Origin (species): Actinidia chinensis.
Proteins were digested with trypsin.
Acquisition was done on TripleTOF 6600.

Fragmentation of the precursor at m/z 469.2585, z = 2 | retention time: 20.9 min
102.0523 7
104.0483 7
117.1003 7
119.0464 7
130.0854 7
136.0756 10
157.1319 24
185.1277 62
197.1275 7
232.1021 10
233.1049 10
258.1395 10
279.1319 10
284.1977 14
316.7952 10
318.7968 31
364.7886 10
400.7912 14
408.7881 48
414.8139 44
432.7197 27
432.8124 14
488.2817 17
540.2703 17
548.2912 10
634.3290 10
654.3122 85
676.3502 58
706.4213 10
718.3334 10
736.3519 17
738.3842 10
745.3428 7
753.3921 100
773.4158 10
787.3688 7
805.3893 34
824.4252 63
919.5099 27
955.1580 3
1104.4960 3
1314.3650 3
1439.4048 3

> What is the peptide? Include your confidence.
LAVNTYTR [very high]

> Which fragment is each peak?
m/z 136.0756: imm Y
m/z 157.1319: a2
m/z 185.1277: b2
m/z 284.1977: b3
m/z 540.2703: y4
m/z 654.3122: y5
m/z 736.3519: y6-NH3
m/z 753.3921: y6
m/z 824.4252: y7

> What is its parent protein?
Carbonyl reductase (CEY00_Acc29596, A0A2R6PDC2), residues 276 to 283 (shared; other genes: 1).

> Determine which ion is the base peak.
The annotation at m/z 753.3921 is y6, which stands for the last 6 residues (VNTYTR), charge 1+.